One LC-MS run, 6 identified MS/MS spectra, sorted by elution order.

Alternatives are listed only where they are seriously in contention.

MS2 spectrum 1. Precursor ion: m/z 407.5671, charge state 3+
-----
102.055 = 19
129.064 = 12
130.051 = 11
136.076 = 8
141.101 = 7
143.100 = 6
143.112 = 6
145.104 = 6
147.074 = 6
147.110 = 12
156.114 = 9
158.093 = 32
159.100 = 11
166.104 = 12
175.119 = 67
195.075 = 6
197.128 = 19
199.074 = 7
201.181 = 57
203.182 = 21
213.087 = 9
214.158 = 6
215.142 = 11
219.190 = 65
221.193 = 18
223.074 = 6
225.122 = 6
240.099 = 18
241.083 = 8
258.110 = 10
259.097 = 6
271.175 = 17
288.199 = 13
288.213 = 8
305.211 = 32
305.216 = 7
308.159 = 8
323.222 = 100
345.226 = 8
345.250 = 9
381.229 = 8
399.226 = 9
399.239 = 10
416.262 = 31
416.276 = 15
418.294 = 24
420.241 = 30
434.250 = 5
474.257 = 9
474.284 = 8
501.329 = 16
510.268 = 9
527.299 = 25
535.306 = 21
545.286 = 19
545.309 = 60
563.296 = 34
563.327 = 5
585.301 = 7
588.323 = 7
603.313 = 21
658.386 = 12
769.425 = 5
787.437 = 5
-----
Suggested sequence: (itraq8)-EELEAGIR (prob. 0.95)
Monoisotopic mass: 1219.6715 Da | Share of listed intensity explained: 41% | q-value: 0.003 | Organism: Felis catus | Residues whose order the peaks leave open: none
Peak identities:
-----
102.055 = 19 "imm(E)"
129.064 = 12 "n/a"
130.051 = 11 "n/a"
136.076 = 8 "n/a"
141.101 = 7 "n/a"
143.100 = 6 "n/a"
143.112 = 6 "n/a"
145.104 = 6 "n/a"
147.074 = 6 "n/a"
147.110 = 12 "n/a"
156.114 = 9 "n/a"
158.093 = 32 "y1-NH3+"
159.100 = 11 "n/a"
166.104 = 12 "n/a"
175.119 = 67 "y1+"
195.075 = 6 "n/a"
197.128 = 19 "n/a"
199.074 = 7 "n/a"
201.181 = 57 "n/a"
203.182 = 21 "n/a"
213.087 = 9 "n/a"
214.158 = 6 "n/a"
215.142 = 11 "n/a"
219.190 = 65 "n/a"
221.193 = 18 "n/a"
223.074 = 6 "n/a"
225.122 = 6 "n/a"
240.099 = 18 "int. EAG-H2O"
241.083 = 8 "n/a"
258.110 = 10 "int. EAG"
259.097 = 6 "n/a"
271.175 = 17 "y2-NH3+"
288.199 = 13 "y2+"
288.213 = 8 "n/a"
305.211 = 32 "intact tag"
305.216 = 7 "n/a"
308.159 = 8 "n/a"
323.222 = 100 "n/a"
345.226 = 8 "y3+"
345.250 = 9 "n/a"
381.229 = 8 "n/a"
399.226 = 9 "n/a"
399.239 = 10 "y4-NH3+"
416.262 = 31 "y4+"
416.276 = 15 "n/a"
418.294 = 24 "n/a"
420.241 = 30 "n/a"
434.250 = 5 "b1+"
474.257 = 9 "n/a"
474.284 = 8 "n/a"
501.329 = 16 "n/a"
510.268 = 9 "n/a"
527.299 = 25 "y5-H2O+"
535.306 = 21 "a2+"
545.286 = 19 "b2-H2O+"
545.309 = 60 "y5+"
563.296 = 34 "b2+"
563.327 = 5 "n/a"
585.301 = 7 "n/a"
588.323 = 7 "n/a"
603.313 = 21 "n/a"
658.386 = 12 "y6+"
769.425 = 5 "y7-H2O+"
787.437 = 5 "y7+"
-----

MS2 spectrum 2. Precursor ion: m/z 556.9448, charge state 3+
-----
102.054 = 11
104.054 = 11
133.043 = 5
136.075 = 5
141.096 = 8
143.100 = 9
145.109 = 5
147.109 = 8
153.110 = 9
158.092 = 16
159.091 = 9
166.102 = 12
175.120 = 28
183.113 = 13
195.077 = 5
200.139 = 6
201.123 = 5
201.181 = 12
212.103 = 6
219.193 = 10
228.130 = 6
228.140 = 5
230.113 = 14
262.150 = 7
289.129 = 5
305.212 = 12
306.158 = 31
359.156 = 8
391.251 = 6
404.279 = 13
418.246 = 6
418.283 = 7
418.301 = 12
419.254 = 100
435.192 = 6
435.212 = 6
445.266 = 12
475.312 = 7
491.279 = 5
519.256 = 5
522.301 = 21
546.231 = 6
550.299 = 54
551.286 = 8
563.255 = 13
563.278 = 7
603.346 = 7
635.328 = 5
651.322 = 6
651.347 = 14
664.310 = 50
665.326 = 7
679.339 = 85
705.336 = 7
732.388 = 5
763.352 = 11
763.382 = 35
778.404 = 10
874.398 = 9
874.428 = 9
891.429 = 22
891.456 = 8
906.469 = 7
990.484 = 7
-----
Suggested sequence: (itraq8)-NMEVQVTQEMR (prob. 0.90)
Monoisotopic mass: 1667.8278 Da | Share of listed intensity explained: 67% | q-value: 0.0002 | Organism: Felis catus | Residues whose order the peaks leave open: Q8-E9
Peak identities:
-----
102.054 = 11 "imm(E)"
104.054 = 11 "imm(M)"
133.043 = 5 "n/a"
136.075 = 5 "n/a"
141.096 = 8 "n/a"
143.100 = 9 "n/a"
145.109 = 5 "n/a"
147.109 = 8 "n/a"
153.110 = 9 "n/a"
158.092 = 16 "y1-NH3+"
159.091 = 9 "n/a"
166.102 = 12 "n/a"
175.120 = 28 "y1+"
183.113 = 13 "int. VT-H2O"
195.077 = 5 "n/a"
200.139 = 6 "n/a"
201.123 = 5 "int. VT"
201.181 = 12 "n/a"
212.103 = 6 "int. TQ-H2O"
219.193 = 10 "n/a"
228.130 = 6 "n/a"
228.140 = 5 "n/a"
230.113 = 14 "int. TQ"
262.150 = 7 "n/a"
289.129 = 5 "y2-NH3+"
305.212 = 12 "intact tag"
306.158 = 31 "y2+"
359.156 = 8 "int. TQE"
391.251 = 6 "n/a"
404.279 = 13 "n/a"
418.246 = 6 "n/a"
418.283 = 7 "n/a"
418.301 = 12 "n/a"
419.254 = 100 "b1+"
435.192 = 6 "n/a"
435.212 = 6 "n/a"
445.266 = 12 "n/a"
475.312 = 7 "n/a"
491.279 = 5 "n/a"
519.256 = 5 "n/a"
522.301 = 21 "a2+"
546.231 = 6 "y4-NH3+"
550.299 = 54 "b2+"
551.286 = 8 "n/a"
563.255 = 13 "y4+"
563.278 = 7 "n/a"
603.346 = 7 "n/a"
635.328 = 5 "n/a"
651.322 = 6 "n/a"
651.347 = 14 "a3+"
664.310 = 50 "y5+"
665.326 = 7 "n/a"
679.339 = 85 "b3+"
705.336 = 7 "n/a"
732.388 = 5 "n/a"
763.352 = 11 "n/a"
763.382 = 35 "y6+"
778.404 = 10 "b4+"
874.398 = 9 "y7-NH3+"
874.428 = 9 "n/a"
891.429 = 22 "y7+"
891.456 = 8 "n/a"
906.469 = 7 "b5+"
990.484 = 7 "n/a"
-----

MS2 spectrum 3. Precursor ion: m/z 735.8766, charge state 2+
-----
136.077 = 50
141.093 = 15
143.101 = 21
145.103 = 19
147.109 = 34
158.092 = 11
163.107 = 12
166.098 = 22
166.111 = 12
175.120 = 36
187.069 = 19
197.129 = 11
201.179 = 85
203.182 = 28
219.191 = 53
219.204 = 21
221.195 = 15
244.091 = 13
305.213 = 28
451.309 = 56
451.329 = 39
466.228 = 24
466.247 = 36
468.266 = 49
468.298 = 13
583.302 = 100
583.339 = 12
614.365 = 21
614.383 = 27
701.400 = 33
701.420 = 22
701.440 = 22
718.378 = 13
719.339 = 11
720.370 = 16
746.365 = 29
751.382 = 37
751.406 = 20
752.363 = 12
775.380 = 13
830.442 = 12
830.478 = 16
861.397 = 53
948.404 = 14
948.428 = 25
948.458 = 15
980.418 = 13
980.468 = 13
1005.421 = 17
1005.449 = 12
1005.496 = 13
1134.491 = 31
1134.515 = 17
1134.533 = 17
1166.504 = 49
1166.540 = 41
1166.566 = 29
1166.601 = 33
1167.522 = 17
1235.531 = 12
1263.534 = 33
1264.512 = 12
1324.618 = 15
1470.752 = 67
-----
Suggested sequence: (itraq8)-WNDGLDQYR (prob. 0.90)
Monoisotopic mass: 1469.7206 Da | Share of listed intensity explained: 17% | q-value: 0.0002 | Residues whose order the peaks leave open: W1-D3, G4-D6, Q7-Y8
Peak identities:
-----
136.077 = 50 "imm(Y)"
141.093 = 15 "n/a"
143.101 = 21 "n/a"
145.103 = 19 "n/a"
147.109 = 34 "n/a"
158.092 = 11 "y1-NH3+"
163.107 = 12 "n/a"
166.098 = 22 "n/a"
166.111 = 12 "n/a"
175.120 = 36 "y1+"
187.069 = 19 "n/a"
197.129 = 11 "n/a"
201.179 = 85 "n/a"
203.182 = 28 "n/a"
219.191 = 53 "n/a"
219.204 = 21 "n/a"
221.195 = 15 "n/a"
244.091 = 13 "n/a"
305.213 = 28 "intact tag"
451.309 = 56 "n/a"
451.329 = 39 "n/a"
466.228 = 24 "n/a"
466.247 = 36 "y3+"
468.266 = 49 "n/a"
468.298 = 13 "n/a"
583.302 = 100 "n/a"
583.339 = 12 "n/a"
614.365 = 21 "n/a"
614.383 = 27 "n/a"
701.400 = 33 "n/a"
701.420 = 22 "n/a"
701.440 = 22 "n/a"
718.378 = 13 "n/a"
719.339 = 11 "n/a"
720.370 = 16 "b3+"
746.365 = 29 "n/a"
751.382 = 37 "y6+"
751.406 = 20 "n/a"
752.363 = 12 "n/a"
775.380 = 13 "n/a"
830.442 = 12 "n/a"
830.478 = 16 "n/a"
861.397 = 53 "n/a"
948.404 = 14 "n/a"
948.428 = 25 "n/a"
948.458 = 15 "n/a"
980.418 = 13 "n/a"
980.468 = 13 "n/a"
1005.421 = 17 "n/a"
1005.449 = 12 "n/a"
1005.496 = 13 "b6+"
1134.491 = 31 "n/a"
1134.515 = 17 "n/a"
1134.533 = 17 "n/a"
1166.504 = 49 "n/a"
1166.540 = 41 "n/a"
1166.566 = 29 "n/a"
1166.601 = 33 "n/a"
1167.522 = 17 "n/a"
1235.531 = 12 "n/a"
1263.534 = 33 "n/a"
1264.512 = 12 "n/a"
1324.618 = 15 "n/a"
1470.752 = 67 "precursor+"
-----

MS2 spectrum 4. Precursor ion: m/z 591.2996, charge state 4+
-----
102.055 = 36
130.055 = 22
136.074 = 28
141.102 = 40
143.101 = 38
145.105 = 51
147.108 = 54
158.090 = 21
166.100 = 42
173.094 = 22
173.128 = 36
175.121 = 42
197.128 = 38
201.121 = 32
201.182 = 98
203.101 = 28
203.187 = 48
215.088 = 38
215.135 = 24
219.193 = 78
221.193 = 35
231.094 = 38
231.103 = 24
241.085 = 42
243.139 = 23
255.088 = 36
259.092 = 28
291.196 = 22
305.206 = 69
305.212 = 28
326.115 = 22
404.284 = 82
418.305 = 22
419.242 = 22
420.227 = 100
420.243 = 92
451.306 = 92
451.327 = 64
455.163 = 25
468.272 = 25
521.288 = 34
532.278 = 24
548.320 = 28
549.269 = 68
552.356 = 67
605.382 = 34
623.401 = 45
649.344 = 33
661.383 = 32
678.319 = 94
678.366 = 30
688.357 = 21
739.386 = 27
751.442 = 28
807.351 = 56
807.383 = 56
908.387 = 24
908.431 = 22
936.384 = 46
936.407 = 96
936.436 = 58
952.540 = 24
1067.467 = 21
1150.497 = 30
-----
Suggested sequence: (itraq8)-DEEEEMTEISLEATK(itraq8) (prob. 0.99)
Monoisotopic mass: 2361.1719 Da | Share of listed intensity explained: 27% | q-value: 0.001 | Organism: Felis catus | Residues whose order the peaks leave open: T7-E12
Peak identities:
-----
102.055 = 36 "imm(E)"
130.055 = 22 "n/a"
136.074 = 28 "n/a"
141.102 = 40 "n/a"
143.101 = 38 "n/a"
145.105 = 51 "n/a"
147.108 = 54 "n/a"
158.090 = 21 "n/a"
166.100 = 42 "n/a"
173.094 = 22 "n/a"
173.128 = 36 "n/a"
175.121 = 42 "n/a"
197.128 = 38 "n/a"
201.121 = 32 "n/a"
201.182 = 98 "n/a"
203.101 = 28 "n/a"
203.187 = 48 "n/a"
215.088 = 38 "n/a"
215.135 = 24 "n/a"
219.193 = 78 "n/a"
221.193 = 35 "n/a"
231.094 = 38 "n/a"
231.103 = 24 "n/a"
241.085 = 42 "n/a"
243.139 = 23 "n/a"
255.088 = 36 "n/a"
259.092 = 28 "n/a"
291.196 = 22 "n/a"
305.206 = 69 "n/a"
305.212 = 28 "intact tag"
326.115 = 22 "n/a"
404.284 = 82 "n/a"
418.305 = 22 "n/a"
419.242 = 22 "n/a"
420.227 = 100 "n/a"
420.243 = 92 "b1+"
451.306 = 92 "n/a"
451.327 = 64 "y1+"
455.163 = 25 "n/a"
468.272 = 25 "y6-NH3++"
521.288 = 34 "a2+"
532.278 = 24 "n/a"
548.320 = 28 "n/a"
549.269 = 68 "n/a"
552.356 = 67 "y2+"
605.382 = 34 "y3-H2O+"
623.401 = 45 "y3+"
649.344 = 33 "n/a"
661.383 = 32 "n/a"
678.319 = 94 "b3+"
678.366 = 30 "n/a"
688.357 = 21 "n/a"
739.386 = 27 "n/a"
751.442 = 28 "n/a"
807.351 = 56 "n/a"
807.383 = 56 "b4+"
908.387 = 24 "n/a"
908.431 = 22 "n/a"
936.384 = 46 "n/a"
936.407 = 96 "b5+"
936.436 = 58 "n/a"
952.540 = 24 "n/a"
1067.467 = 21 "b6+"
1150.497 = 30 "b7-H2O+"
-----

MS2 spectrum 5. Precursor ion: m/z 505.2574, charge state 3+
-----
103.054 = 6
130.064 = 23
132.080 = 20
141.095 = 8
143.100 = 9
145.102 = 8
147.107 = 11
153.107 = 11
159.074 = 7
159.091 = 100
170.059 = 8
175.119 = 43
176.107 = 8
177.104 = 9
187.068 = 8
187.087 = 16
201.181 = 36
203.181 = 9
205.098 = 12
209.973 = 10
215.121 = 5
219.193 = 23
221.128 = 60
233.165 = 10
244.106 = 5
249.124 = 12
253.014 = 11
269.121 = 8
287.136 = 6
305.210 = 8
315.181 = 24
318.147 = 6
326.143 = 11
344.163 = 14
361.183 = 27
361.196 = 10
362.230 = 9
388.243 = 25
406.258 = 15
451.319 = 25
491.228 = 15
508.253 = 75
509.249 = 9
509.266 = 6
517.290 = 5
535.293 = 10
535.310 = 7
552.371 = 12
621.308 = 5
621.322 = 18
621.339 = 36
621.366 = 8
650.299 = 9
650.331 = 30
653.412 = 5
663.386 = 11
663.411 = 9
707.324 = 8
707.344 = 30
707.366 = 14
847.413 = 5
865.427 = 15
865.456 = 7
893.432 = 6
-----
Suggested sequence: (itraq8)-TEDGWIFGER (prob. 0.99)
Monoisotopic mass: 1512.7516 Da | Share of listed intensity explained: 42% | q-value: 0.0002 | Organism: Felis catus | Residues whose order the peaks leave open: G8-E9
Peak identities:
-----
103.054 = 6 "n/a"
130.064 = 23 "n/a"
132.080 = 20 "n/a"
141.095 = 8 "n/a"
143.100 = 9 "n/a"
145.102 = 8 "n/a"
147.107 = 11 "n/a"
153.107 = 11 "n/a"
159.074 = 7 "n/a"
159.091 = 100 "imm(W)"
170.059 = 8 "n/a"
175.119 = 43 "y1+"
176.107 = 8 "n/a"
177.104 = 9 "int. FG-CO"
187.068 = 8 "n/a"
187.087 = 16 "n/a"
201.181 = 36 "n/a"
203.181 = 9 "n/a"
205.098 = 12 "int. FG"
209.973 = 10 "n/a"
215.121 = 5 "n/a"
219.193 = 23 "n/a"
221.128 = 60 "n/a"
233.165 = 10 "n/a"
244.106 = 5 "n/a"
249.124 = 12 "n/a"
253.014 = 11 "n/a"
269.121 = 8 "n/a"
287.136 = 6 "y2-NH3+"
305.210 = 8 "n/a"
315.181 = 24 "n/a"
318.147 = 6 "n/a"
326.143 = 11 "n/a"
344.163 = 14 "y3-NH3+"
361.183 = 27 "y3+"
361.196 = 10 "n/a"
362.230 = 9 "n/a"
388.243 = 25 "n/a"
406.258 = 15 "b1+"
451.319 = 25 "n/a"
491.228 = 15 "y4-NH3+"
508.253 = 75 "y4+"
509.249 = 9 "n/a"
509.266 = 6 "n/a"
517.290 = 5 "b2-H2O+"
535.293 = 10 "n/a"
535.310 = 7 "b2+"
552.371 = 12 "n/a"
621.308 = 5 "n/a"
621.322 = 18 "n/a"
621.339 = 36 "y5+"
621.366 = 8 "n/a"
650.299 = 9 "n/a"
650.331 = 30 "b3+"
653.412 = 5 "n/a"
663.386 = 11 "n/a"
663.411 = 9 "n/a"
707.324 = 8 "n/a"
707.344 = 30 "b4+"
707.366 = 14 "n/a"
847.413 = 5 "y7-NH3+"
865.427 = 15 "n/a"
865.456 = 7 "n/a"
893.432 = 6 "b5+"
-----

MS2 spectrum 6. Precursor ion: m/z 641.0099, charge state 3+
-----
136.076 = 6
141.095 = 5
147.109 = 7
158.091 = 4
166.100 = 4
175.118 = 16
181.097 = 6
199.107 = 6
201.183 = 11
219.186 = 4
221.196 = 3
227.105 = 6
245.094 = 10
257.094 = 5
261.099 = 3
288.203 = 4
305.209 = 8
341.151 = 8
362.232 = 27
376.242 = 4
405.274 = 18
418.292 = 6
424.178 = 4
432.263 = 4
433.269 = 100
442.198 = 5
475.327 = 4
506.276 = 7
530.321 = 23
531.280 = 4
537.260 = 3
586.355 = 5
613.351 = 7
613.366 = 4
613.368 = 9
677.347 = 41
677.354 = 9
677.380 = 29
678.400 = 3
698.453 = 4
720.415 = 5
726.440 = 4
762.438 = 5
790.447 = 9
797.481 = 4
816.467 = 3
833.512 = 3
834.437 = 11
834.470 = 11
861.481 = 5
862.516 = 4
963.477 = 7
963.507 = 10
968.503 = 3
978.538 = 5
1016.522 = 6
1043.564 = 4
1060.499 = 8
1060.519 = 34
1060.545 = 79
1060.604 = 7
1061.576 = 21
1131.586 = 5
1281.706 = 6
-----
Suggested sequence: (itraq8)-GAPM(ox)LAPENTLMSLR (prob. 0.99)
Monoisotopic mass: 1920.0116 Da | Share of listed intensity explained: 50% | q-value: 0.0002 | Organism: Felis catus | Residues whose order the peaks leave open: T10-L11, M12-S13
Peak identities:
-----
136.076 = 6 "n/a"
141.095 = 5 "n/a"
147.109 = 7 "n/a"
158.091 = 4 "y1-NH3+"
166.100 = 4 "n/a"
175.118 = 16 "y1+"
181.097 = 6 "n/a"
199.107 = 6 "n/a"
201.183 = 11 "n/a"
219.186 = 4 "n/a"
221.196 = 3 "n/a"
227.105 = 6 "n/a"
245.094 = 10 "int. PM(ox)"
257.094 = 5 "n/a"
261.099 = 3 "n/a"
288.203 = 4 "y2+"
305.209 = 8 "n/a"
341.151 = 8 "n/a"
362.232 = 27 "b1+"
376.242 = 4 "n/a"
405.274 = 18 "a2+"
418.292 = 6 "n/a"
424.178 = 4 "n/a"
432.263 = 4 "n/a"
433.269 = 100 "b2+"
442.198 = 5 "n/a"
475.327 = 4 "n/a"
506.276 = 7 "y4+"
530.321 = 23 "b3+"
531.280 = 4 "n/a"
537.260 = 3 "n/a"
586.355 = 5 "n/a"
613.351 = 7 "n/a"
613.366 = 4 "n/a"
613.368 = 9 "n/a"
677.347 = 41 "n/a"
677.354 = 9 "b4+"
677.380 = 29 "n/a"
678.400 = 3 "n/a"
698.453 = 4 "n/a"
720.415 = 5 "y6+"
726.440 = 4 "b5-CH4SO+"
762.438 = 5 "n/a"
790.447 = 9 "b5+"
797.481 = 4 "b6-CH4SO+"
816.467 = 3 "n/a"
833.512 = 3 "n/a"
834.437 = 11 "y7+"
834.470 = 11 "n/a"
861.481 = 5 "b6+"
862.516 = 4 "n/a"
963.477 = 7 "n/a"
963.507 = 10 "y8+"
968.503 = 3 "n/a"
978.538 = 5 "n/a"
1016.522 = 6 "n/a"
1043.564 = 4 "n/a"
1060.499 = 8 "n/a"
1060.519 = 34 "n/a"
1060.545 = 79 "y9+"
1060.604 = 7 "n/a"
1061.576 = 21 "n/a"
1131.586 = 5 "y10+"
1281.706 = 6 "n/a"
-----

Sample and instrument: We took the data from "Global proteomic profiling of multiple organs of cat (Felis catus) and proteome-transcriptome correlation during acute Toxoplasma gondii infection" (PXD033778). Organism of origin: Felis catus. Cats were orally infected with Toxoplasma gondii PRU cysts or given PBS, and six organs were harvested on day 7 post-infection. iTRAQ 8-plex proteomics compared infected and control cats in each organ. The sample: time: 7 days post-infection. The proteins had been digested by trypsin. For these measurements the instrument was TripleTOF 5600.